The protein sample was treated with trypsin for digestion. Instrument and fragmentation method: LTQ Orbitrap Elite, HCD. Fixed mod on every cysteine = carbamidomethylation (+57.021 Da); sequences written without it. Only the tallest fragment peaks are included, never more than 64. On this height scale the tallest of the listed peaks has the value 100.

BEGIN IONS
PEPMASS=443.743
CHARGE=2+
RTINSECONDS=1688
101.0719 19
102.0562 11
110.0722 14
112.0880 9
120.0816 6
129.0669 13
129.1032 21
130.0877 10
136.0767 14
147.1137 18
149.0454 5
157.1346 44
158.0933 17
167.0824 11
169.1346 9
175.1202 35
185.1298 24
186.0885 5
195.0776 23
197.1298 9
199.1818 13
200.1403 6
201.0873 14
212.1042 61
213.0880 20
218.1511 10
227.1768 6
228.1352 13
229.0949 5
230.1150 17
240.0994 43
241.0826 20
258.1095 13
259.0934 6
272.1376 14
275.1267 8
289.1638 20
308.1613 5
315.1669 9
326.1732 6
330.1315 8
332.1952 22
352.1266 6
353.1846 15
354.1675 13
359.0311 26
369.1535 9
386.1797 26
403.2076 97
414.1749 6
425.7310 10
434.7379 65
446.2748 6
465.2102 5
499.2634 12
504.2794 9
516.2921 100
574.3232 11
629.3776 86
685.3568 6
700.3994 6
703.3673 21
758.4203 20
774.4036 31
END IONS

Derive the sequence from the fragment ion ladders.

The neutral mass is 885.471 Da for the 2+ precursor at m/z 443.743.

y series, reading in from the C-terminus, initial value water plus a proton (19.018):
y1 175.1202: +156.1024 = R
y2 289.1638: +114.0436 = N
y3 403.2076: +114.0438 = N
y4 516.2921: +113.0845 = L/I
y5 629.3776: +113.0855 = L/I
y6 758.4203: +129.0427 = E
Interval from the last y ion to the full peptide (MH+): 128.06 = Q

Peptide: QELLNNR | calculated mass: 885.467 Da. Note that the steps do not separate L from I.

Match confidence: 0.99
Labelled peaks: 175.12 (y1); 289.16 (y2); 403.21 (y3); 516.29 (y4); 629.38 (y5); 758.42 (y6); 258.11 (b2); 158.09 (y1-NH3); 272.14 (y2-NH3); 386.18 (y3-NH3); 499.26 (y4-NH3); 240.10 (b2-H2O); 241.08 (b2-NH3); 353.18 (b3-H2O); 354.17 (b3-NH3); 101.07 (a1); 230.12 (a2); 434.74 (parent-H2O 2+); 199.18 (LL-CO internal); 200.14 (LN-CO internal); 227.18 (LL internal); 228.14 (LN internal); 229.09 (NN internal); 102.06 (Imm-E); 112.09 (Imm-R-NH3)